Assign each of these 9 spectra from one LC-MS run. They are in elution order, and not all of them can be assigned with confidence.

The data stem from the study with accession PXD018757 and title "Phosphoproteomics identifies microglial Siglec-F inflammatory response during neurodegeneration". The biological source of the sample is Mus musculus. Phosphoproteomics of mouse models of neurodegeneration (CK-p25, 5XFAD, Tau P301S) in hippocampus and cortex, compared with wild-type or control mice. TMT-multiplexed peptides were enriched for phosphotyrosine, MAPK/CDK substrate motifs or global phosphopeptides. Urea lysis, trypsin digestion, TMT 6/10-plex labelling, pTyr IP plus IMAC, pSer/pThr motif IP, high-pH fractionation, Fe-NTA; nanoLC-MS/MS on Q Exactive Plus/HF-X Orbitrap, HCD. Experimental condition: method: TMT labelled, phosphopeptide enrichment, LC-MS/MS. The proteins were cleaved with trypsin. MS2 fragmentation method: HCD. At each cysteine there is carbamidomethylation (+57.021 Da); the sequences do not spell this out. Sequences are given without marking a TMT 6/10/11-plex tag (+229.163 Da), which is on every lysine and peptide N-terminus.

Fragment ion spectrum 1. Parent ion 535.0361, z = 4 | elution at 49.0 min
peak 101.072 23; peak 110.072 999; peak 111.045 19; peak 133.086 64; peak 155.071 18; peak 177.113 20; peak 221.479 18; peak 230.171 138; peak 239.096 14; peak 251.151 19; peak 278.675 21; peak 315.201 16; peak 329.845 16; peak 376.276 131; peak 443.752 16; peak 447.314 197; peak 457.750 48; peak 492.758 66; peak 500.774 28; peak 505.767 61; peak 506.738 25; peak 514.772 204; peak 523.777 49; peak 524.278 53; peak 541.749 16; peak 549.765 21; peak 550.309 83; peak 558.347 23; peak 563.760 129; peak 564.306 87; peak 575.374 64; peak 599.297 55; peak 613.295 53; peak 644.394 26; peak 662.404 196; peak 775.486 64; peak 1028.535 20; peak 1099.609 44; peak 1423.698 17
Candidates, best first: {"RTS(ph)TQENVHLSQAK": "65%", "RT(ph)STQENVHLSQAK": "30%"}
The site of the modification is ambiguous.
Taxon: Mus musculus
Matched peaks, assuming the first: 101.072 -> imm Q | 110.072 -> imm H | 230.171 -> cleaved tag | 251.151 -> internal HL | 278.675 -> b3-H3PO4²⁺ | 376.276 -> y1 | 447.314 -> y2 | 457.750 -> b6-H3PO4²⁺ | 506.738 -> b6²⁺ | 514.772 -> b7-H3PO4²⁺ | 558.347 -> y3-NH3 | 563.760 -> b7²⁺ | 564.306 -> b8-H3PO4²⁺ | 575.374 -> y3 | 613.295 -> b8²⁺ | 644.394 -> y4-H2O | 662.404 -> y4 | 775.486 -> y5 | 1028.535 -> b7-H3PO4

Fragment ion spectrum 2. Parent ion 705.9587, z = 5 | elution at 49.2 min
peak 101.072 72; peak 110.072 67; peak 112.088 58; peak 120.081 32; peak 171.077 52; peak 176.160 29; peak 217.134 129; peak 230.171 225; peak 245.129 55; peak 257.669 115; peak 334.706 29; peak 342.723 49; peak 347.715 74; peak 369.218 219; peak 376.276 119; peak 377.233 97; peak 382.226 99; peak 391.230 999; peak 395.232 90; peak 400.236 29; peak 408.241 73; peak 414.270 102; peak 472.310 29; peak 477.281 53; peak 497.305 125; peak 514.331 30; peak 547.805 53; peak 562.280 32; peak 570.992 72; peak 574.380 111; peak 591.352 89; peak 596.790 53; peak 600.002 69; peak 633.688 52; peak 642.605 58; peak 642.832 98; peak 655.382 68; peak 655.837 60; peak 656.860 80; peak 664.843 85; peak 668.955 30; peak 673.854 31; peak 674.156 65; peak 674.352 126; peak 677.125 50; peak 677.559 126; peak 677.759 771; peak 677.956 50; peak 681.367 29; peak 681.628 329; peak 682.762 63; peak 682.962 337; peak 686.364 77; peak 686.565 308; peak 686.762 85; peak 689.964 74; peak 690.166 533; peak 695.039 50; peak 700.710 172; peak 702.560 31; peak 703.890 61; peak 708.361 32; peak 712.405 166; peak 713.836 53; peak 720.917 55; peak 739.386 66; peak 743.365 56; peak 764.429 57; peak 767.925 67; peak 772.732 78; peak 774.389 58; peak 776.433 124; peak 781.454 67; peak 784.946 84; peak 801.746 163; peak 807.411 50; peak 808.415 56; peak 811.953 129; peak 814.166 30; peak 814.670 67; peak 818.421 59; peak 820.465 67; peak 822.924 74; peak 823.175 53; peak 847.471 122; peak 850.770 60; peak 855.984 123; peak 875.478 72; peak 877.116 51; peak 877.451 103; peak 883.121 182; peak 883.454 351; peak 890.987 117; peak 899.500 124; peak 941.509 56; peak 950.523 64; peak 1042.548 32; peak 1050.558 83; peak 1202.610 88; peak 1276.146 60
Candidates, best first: {"QRPT(ph)SPFSTDSNTSAAQNQSQRPRPTK": "75%", "QRPTS(ph)PFSTDSNTSAAQNQSQRPRPTK": "25%"}
The site of the modification is ambiguous.
Taxon: Mus musculus
Matched peaks, assuming the first: 101.072 -> imm Q | 112.088 -> imm R-NH3 | 120.081 -> imm F | 217.134 -> internal PF-CO | 230.171 -> cleaved tag | 245.129 -> internal PF | 257.669 -> b2²⁺ | 347.715 -> b4-H3PO4²⁺ | 376.276 -> y1 | 391.230 -> b5-H3PO4²⁺ | 414.270 -> y5²⁺ | 497.305 -> b2-NH3 | 514.331 -> b2 | 562.280 -> b7²⁺ | 570.992 -> y13³⁺ | 574.380 -> y3 | 591.352 -> y8-NH3²⁺ | 596.790 -> b8-H2O²⁺ | 600.002 -> y14³⁺ | 633.688 -> y15³⁺ | 655.382 -> y9-NH3²⁺ | 664.843 -> b10-H3PO4²⁺ | 686.364 -> p-H3PO4⁵⁺ | 700.710 -> y17³⁺ | 702.560 -> p-NH3⁵⁺ | 708.361 -> b11-H3PO4²⁺ | 712.405 -> y10-NH3²⁺ | 713.836 -> b10²⁺ | 720.917 -> y10²⁺ | 772.732 -> y19³⁺ | 774.389 -> b4-H2O | 776.433 -> y11-NH3²⁺ | 781.454 -> b5-H3PO4 | 784.946 -> y11²⁺ | 801.746 -> y20³⁺ | 811.953 -> y12-NH3²⁺ | 820.465 -> y12²⁺ | 847.471 -> y13-NH3²⁺ | 850.770 -> y21³⁺ | 855.984 -> y13²⁺ | 883.121 -> y22³⁺ | 883.454 -> y22³⁺ 13C | 890.987 -> y14-NH3²⁺ | 899.500 -> y14²⁺ | 941.509 -> y15-NH3²⁺ | 1050.558 -> y17²⁺

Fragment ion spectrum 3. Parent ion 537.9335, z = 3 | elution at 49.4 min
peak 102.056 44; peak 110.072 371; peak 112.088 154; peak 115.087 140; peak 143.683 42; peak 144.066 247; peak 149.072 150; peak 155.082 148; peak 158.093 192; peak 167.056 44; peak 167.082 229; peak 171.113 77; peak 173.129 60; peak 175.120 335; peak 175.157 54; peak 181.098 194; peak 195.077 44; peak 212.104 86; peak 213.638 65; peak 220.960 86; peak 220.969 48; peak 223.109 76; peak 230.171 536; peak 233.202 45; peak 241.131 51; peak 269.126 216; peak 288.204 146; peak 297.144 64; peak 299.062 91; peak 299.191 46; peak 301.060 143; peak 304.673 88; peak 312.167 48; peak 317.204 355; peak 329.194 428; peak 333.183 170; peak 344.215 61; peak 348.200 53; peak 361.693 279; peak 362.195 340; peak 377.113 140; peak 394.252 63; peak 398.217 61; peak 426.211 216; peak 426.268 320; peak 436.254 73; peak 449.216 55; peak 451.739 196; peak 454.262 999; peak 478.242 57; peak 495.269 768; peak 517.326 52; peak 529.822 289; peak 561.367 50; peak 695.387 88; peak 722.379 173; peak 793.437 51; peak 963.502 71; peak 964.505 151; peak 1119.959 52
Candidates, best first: {"SHPGGGPTVPS(ph)PGR": "98%"}
Mods: phosphorylation on S11 | Formula: C63[13C]4H108N20[15N]O23P | Taxon: Mus musculus | Stretches of unproven order: P3-G4, P7-S11, P12-G13
Matched peaks: 110.072 -> imm H | 112.088 -> imm R-NH3 | 155.082 -> internal PG | 158.093 -> y1-NH3 | 175.120 -> y1 | 212.104 -> internal PGG | 230.171 -> cleaved tag | 269.126 -> internal PGGG | 304.673 -> b4²⁺ | 312.167 -> y3-NH3 | 317.204 -> b1 | 329.194 -> y3 | 333.183 -> b5²⁺ | 348.200 -> y7-H3PO4²⁺ | 361.693 -> b6²⁺ | 398.217 -> y4-H3PO4 | 426.268 -> a2 | 436.254 -> b2-H2O | 451.739 -> b8-H2O²⁺ | 454.262 -> b2 | 495.269 -> y5-H3PO4 | 695.387 -> y7-H3PO4 | 722.379 -> b6 | 963.502 -> y11-H3PO4

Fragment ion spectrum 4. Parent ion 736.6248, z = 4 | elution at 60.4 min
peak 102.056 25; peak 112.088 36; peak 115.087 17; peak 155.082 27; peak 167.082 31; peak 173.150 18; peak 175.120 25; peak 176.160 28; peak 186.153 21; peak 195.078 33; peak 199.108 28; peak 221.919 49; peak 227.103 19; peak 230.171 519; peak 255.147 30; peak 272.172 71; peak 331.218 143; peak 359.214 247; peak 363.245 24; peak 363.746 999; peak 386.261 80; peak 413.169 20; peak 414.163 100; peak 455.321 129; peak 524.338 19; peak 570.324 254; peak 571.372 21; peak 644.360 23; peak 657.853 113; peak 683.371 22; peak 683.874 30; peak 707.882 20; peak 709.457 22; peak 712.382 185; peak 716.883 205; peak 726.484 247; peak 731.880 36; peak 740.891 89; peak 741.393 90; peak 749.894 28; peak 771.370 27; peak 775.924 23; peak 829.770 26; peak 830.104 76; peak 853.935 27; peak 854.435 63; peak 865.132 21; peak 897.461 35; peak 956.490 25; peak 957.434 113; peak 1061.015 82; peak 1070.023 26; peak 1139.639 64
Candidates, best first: {"EPGEEADKPS(ph)PEPGSGDPKPR": "90%"}
Mods: phosphorylation on S10 | Formula: C115[13C]12H203N29[15N]3O45P | Taxon: Mus musculus | Stretches of unproven order: P2-E5, A6-D7, P9-S10, P11-E12, P13-D17, P18-K19
Matched peaks: 102.056 -> imm E | 112.088 -> imm R-NH3 | 155.082 -> internal PG | 175.120 -> y1 | 199.108 -> internal PE-CO | 227.103 -> internal PE | 230.171 -> cleaved tag | 255.147 -> y2-NH3 | 272.172 -> y2 | 331.218 -> a1 | 359.214 -> b1 | 363.746 -> y4²⁺ | 413.169 -> internal PGEE | 414.163 -> internal PGSGD | 455.321 -> internal KP | 570.324 -> y9²⁺ | 657.853 -> b8²⁺ | 683.371 -> y11²⁺ | 683.874 -> y11²⁺ 13C | 709.457 -> y4-NH3 | 726.484 -> y4 | 740.891 -> b10-H3PO4²⁺ | 741.393 -> b10-H3PO4²⁺ 13C | 771.370 -> b5 | 853.935 -> b12-H3PO4²⁺ | 957.434 -> b7 | 1139.639 -> y9

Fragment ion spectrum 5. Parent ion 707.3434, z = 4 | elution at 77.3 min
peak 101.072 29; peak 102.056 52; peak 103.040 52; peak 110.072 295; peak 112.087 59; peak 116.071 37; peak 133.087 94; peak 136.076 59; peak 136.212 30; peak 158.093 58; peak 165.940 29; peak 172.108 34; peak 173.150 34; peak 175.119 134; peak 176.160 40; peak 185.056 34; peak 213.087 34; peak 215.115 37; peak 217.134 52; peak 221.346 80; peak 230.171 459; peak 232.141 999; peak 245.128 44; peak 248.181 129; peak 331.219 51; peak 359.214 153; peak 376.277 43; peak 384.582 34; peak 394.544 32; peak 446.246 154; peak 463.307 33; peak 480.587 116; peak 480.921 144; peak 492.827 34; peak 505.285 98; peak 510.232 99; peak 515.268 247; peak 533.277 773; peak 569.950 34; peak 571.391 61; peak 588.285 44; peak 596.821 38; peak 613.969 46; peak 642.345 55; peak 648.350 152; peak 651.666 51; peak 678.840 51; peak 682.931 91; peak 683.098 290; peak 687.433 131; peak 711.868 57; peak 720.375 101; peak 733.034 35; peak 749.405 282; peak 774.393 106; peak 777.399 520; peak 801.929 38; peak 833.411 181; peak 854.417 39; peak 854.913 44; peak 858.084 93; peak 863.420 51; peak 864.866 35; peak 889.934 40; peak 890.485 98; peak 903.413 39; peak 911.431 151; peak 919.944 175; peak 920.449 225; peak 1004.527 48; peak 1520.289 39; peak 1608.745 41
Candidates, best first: {"ESSPFINS(ph)TDTEKGREYDGR": "60%", "ESSPFINST(ph)DTEKGREYDGR": "35%"}
The site of the modification is ambiguous.
Taxon: Mus musculus
Matched peaks, assuming the first: 102.056 -> imm E | 112.087 -> imm R-NH3 | 136.076 -> imm Y | 158.093 -> y1-NH3 | 175.119 -> y1 | 215.115 -> y2-NH3 | 217.134 -> internal PF-CO | 230.171 -> cleaved tag | 232.141 -> y2 | 245.128 -> internal PF | 331.219 -> a1 | 359.214 -> b1 | 446.246 -> b2 | 480.587 -> y10³⁺ | 480.921 -> y10³⁺ 13C | 505.285 -> a3 | 510.232 -> y4 | 515.268 -> b3-H2O | 533.277 -> b3 | 571.391 -> internal KGR | 596.821 -> y8-NH3²⁺ | 711.868 -> y10-NH3²⁺ | 720.375 -> y10²⁺ | 749.405 -> a5 | 777.399 -> b5 | 890.485 -> b6 | 919.944 -> y14-H3PO4²⁺ | 920.449 -> y14-H3PO4²⁺ 13C | 1004.527 -> b7

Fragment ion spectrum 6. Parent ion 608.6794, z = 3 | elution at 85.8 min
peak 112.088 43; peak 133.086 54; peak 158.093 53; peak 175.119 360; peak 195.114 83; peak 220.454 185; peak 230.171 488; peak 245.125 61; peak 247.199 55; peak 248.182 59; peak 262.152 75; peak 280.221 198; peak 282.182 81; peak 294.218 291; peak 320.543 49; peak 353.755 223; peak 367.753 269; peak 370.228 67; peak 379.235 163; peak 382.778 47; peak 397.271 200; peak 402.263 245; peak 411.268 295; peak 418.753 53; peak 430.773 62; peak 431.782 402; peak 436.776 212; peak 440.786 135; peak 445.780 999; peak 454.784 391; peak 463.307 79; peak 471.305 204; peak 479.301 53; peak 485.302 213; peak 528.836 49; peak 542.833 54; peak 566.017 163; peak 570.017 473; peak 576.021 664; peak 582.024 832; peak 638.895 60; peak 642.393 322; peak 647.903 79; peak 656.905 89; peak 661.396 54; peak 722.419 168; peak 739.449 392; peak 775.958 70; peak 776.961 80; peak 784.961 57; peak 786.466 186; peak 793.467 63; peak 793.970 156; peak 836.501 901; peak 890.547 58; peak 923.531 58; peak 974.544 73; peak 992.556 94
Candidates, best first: {"KFS(ph)SPPPLAVSR": "70%", "KFSS(ph)PPPLAVSR": "30%"}
The site of the modification is ambiguous.
Taxon: Mus musculus
Matched peaks, assuming the first: 112.088 -> imm R-NH3 | 158.093 -> y1-NH3 | 175.119 -> y1 | 195.114 -> internal PP | 230.171 -> cleaved tag | 245.125 -> y2-NH3 | 262.152 -> y2 | 282.182 -> internal PLA | 294.218 -> b1²⁺ | 367.753 -> b2²⁺ | 370.228 -> y7²⁺ | 379.235 -> internal PPLA | 402.263 -> b3-H3PO4²⁺ | 418.753 -> y8²⁺ | 445.780 -> b4-H3PO4²⁺ | 542.833 -> b6-H3PO4²⁺ | 576.021 -> p-H3PO4³⁺ | 642.393 -> y6 | 647.903 -> b8-H3PO4²⁺ | 722.419 -> y7-NH3 | 739.449 -> y7 | 836.501 -> y8 | 890.547 -> b4-H3PO4 | 923.531 -> y9 | 992.556 -> y10-H3PO4

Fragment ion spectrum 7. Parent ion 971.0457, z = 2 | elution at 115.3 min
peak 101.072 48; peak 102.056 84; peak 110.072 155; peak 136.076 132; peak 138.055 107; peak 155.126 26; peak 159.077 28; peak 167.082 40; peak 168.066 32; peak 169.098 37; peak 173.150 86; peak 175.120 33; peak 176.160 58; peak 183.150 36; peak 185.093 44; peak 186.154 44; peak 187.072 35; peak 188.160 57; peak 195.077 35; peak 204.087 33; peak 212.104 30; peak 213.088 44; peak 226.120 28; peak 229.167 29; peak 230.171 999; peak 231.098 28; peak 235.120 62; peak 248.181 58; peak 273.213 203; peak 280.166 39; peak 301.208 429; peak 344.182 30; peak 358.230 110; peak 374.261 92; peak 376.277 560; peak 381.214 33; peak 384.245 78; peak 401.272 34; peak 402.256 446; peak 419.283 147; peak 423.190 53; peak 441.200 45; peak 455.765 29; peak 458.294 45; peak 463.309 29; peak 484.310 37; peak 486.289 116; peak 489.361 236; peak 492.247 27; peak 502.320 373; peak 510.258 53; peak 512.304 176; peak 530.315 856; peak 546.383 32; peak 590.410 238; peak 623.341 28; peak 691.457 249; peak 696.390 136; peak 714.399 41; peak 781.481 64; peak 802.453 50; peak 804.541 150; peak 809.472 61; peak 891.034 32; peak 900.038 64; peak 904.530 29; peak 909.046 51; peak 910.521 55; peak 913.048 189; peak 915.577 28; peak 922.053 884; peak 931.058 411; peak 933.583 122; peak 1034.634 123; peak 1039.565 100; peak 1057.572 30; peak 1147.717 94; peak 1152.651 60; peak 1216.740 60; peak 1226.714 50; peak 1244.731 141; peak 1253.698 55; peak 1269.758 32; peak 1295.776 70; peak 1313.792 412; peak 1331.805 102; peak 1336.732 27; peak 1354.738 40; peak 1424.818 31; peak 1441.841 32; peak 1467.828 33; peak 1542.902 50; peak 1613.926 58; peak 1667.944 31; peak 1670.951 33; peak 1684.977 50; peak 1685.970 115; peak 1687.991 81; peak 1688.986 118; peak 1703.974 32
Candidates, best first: {"ATQPS(ph)LTELTTLK": "99%"}
Mods: phosphorylation on S5 | Formula: C77[13C]8H148N17[15N]2O29P | Taxon: Mus musculus | Stretches of unproven order: P4-S5
Matched peaks: 101.072 -> imm Q | 102.056 -> imm E | 213.088 -> internal TE-H2O | 226.120 -> internal QP | 230.171 -> cleaved tag | 231.098 -> internal TE | 273.213 -> a1 | 301.208 -> b1 | 344.182 -> internal LTE | 374.261 -> a2 | 376.277 -> y1 | 384.245 -> b2-H2O | 402.256 -> b2 | 458.294 -> y6-H2O²⁺ | 489.361 -> y2 | 502.320 -> a3 | 512.304 -> b3-H2O | 530.315 -> b3 | 590.410 -> y3 | 691.457 -> y4 | 696.390 -> b5-H3PO4 | 804.541 -> y5 | 809.472 -> b6-H3PO4 | 910.521 -> b7-H3PO4 | 915.577 -> y6-H2O | 922.053 -> p-H3PO4²⁺ | 933.583 -> y6 | 1034.634 -> y7 | 1039.565 -> b8-H3PO4 | 1147.717 -> y8 | 1152.651 -> b9-H3PO4 | 1216.740 -> y9-H3PO4 | 1253.698 -> b10-H3PO4 | 1313.792 -> y10-H3PO4 | 1354.738 -> b11-H3PO4 | 1441.841 -> y11-H3PO4 | 1467.828 -> b12-H3PO4 | 1542.902 -> y12-H3PO4

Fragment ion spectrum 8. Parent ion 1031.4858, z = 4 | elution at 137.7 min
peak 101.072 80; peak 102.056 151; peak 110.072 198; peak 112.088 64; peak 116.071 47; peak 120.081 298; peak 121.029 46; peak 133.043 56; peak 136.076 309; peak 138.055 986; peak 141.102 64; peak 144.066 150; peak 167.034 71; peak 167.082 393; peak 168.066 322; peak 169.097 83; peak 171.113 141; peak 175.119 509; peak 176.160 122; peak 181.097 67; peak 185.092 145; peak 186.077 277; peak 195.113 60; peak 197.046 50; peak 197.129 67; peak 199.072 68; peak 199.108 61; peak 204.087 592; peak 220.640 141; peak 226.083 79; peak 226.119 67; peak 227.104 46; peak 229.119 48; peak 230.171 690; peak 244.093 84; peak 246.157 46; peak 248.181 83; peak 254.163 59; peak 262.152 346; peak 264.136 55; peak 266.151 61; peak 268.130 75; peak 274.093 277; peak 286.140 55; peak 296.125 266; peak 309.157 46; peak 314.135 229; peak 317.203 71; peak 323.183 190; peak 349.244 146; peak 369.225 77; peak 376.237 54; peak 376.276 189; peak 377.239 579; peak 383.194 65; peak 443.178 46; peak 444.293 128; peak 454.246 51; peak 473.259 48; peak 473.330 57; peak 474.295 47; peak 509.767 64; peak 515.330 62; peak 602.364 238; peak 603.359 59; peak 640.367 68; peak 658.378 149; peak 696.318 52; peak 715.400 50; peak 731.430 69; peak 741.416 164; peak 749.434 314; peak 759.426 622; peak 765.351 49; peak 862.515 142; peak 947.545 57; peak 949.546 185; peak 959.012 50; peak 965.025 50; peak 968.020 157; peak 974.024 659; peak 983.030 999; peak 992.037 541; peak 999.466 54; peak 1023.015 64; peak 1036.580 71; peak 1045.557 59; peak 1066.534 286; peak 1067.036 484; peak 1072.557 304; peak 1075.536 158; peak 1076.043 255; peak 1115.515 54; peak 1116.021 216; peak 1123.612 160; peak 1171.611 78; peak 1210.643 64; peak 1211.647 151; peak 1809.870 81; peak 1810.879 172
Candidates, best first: {"FPPSTPSEVLS(ph)PTEDPRS(ph)PPACSSSSSSLFSAVVAR": "60%", "FPPSTPSEVLS(ph)PTEDPRSPPACSS(ph)SSSSLFSAVVAR": "10%", "FPPSTPSEVLS(ph)PTEDPRSPPACS(ph)SSSSSLFSAVVAR": "10%", "FPPSTPSEVLSPT(ph)EDPRS(ph)PPACSSSSSSLFSAVVAR": "10%"}
The site of the modification is ambiguous.
Taxon: Mus musculus
Matched peaks, assuming the first: 102.056 -> imm E | 112.088 -> imm R-NH3 | 120.081 -> imm F | 133.043 -> imm C(cam) | 175.119 -> y1 | 230.171 -> cleaved tag | 246.157 -> y2 | 266.151 -> internal PPA | 268.130 -> internal PST-H2O | 286.140 -> internal PST | 296.125 -> internal PSE-H2O | 314.135 -> internal PSE | 349.244 -> a1 | 377.239 -> b1 | 383.194 -> internal PPST | 443.178 -> internal PTED | 444.293 -> y4 | 474.295 -> b2 | 515.330 -> y5 | 602.364 -> y6 | 640.367 -> b4-H2O | 658.378 -> b4 | 731.430 -> y7-H2O | 741.416 -> b5-H2O | 749.434 -> y7 | 759.426 -> b5 | 862.515 -> y8 | 949.546 -> y9 | 1036.580 -> y10 | 1066.534 -> y21-H3PO4²⁺ | 1067.036 -> y21-H3PO4²⁺ 13C | 1072.557 -> b8 | 1115.515 -> y21²⁺ | 1123.612 -> y11 | 1171.611 -> b9 | 1210.643 -> y12 | 1809.870 -> y18 | 1810.879 -> y18 13C

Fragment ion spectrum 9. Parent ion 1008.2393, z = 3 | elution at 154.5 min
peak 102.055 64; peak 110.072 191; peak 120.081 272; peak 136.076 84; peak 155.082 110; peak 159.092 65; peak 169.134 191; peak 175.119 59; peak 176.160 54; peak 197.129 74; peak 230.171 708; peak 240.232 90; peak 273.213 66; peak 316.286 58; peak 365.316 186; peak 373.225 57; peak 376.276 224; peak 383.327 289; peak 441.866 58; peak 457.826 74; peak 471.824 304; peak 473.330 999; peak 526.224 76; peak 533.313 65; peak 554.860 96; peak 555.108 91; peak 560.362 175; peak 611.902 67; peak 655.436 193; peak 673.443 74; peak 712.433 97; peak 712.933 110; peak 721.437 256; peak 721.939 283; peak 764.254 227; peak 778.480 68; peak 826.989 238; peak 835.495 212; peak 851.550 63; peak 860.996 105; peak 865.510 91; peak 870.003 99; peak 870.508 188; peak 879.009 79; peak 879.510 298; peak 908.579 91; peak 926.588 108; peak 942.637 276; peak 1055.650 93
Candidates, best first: {"IEKLPSISDLDSIFGPVLS(ph)PK": "55%", "IEKLPSISDLDS(ph)IFGPVLSPK": "25%", "IEKLPS(ph)ISDLDSIFGPVLSPK": "20%"}
The site of the modification is ambiguous.
Taxon: Mus musculus
Matched peaks, assuming the first: 102.055 -> imm E | 120.081 -> imm F | 155.082 -> internal GP | 169.134 -> internal PV-CO | 197.129 -> internal PV | 230.171 -> cleaved tag | 376.276 -> y1 | 471.824 -> b4²⁺ | 473.330 -> y2 | 554.860 -> b6-H2O²⁺ | 611.902 -> b7-NH3²⁺ | 655.436 -> y4-H3PO4 | 712.433 -> b9-H2O²⁺ | 712.933 -> b9-NH3²⁺ | 721.437 -> b9²⁺ | 721.939 -> b9²⁺ 13C | 826.989 -> b11-NH3²⁺ | 835.495 -> b11²⁺ | 851.550 -> y6-H3PO4 | 870.003 -> b12-H2O²⁺ | 870.508 -> b12-NH3²⁺ | 879.009 -> b12²⁺ | 908.579 -> y7-H3PO4 | 942.637 -> b4 | 1055.650 -> y8-H3PO4